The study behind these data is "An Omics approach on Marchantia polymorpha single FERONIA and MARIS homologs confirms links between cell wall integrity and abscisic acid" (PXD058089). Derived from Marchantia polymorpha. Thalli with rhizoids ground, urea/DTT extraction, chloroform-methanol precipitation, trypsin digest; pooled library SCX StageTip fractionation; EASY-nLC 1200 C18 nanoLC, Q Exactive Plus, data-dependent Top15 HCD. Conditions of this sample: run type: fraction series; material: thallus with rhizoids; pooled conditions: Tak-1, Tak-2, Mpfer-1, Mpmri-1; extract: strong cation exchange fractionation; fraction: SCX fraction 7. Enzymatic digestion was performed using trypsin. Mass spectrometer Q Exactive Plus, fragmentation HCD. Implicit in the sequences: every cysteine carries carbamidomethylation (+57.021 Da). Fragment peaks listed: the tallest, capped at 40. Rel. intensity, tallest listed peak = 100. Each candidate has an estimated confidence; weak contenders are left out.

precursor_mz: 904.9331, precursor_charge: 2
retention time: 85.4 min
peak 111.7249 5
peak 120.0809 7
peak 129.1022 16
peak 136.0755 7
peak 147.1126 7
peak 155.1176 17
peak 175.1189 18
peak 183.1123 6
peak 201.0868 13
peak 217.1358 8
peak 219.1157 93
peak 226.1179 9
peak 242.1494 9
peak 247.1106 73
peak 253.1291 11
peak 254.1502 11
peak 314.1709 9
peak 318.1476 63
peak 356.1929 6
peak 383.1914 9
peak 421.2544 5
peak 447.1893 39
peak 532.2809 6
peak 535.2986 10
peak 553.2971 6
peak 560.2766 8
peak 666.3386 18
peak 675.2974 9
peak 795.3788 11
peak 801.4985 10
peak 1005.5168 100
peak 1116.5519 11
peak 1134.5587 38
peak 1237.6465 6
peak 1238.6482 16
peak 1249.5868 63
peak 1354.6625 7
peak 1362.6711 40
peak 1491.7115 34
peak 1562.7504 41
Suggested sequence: M[Oxidation]VAELDEPLEMNFVR (confident, 99%)
Molecular formula: C78H125N19O26S2
Theoretical neutral mass: 1807.8485 Da
Error: +1.8 ppm
Bond coverage: 11 of 14
Source protein: magnesium chelatase (AXG93_2210s1010, A0A176VWT1)
Protein's organism: Marchantia polymorpha
Stretches of unproven order: M1-V2, P8-L9, F13-V14
Fragment annotation: 175.1189 (y(1)), 421.2544 (y(3)), 535.2986 (y(4)), 666.3386 (y(5)), 795.3788 (y(6)), 1005.5168 (y(8)), 1134.5587 (y(9)), 1249.5868 (y(10)), 1362.6711 (y(11)), 1491.7115 (y(12)), 1562.7504 (y(13)), 247.1106 (b(2)), 318.1476 (b(3)), 447.1893 (b(4)), 560.2766 (b(5)), 675.2974 (b(6)), 1116.5519 (y(9)-H2O), 183.1123 (b(2)-CH4SO), 254.1502 (b(3)-CH4SO), 383.1914 (b(4)-CH4SO), 219.1157 (a(2)), 532.2809 (a(5)), 201.0868 (internal AE), 314.1709 (internal AEL), 120.0809 (imm(F))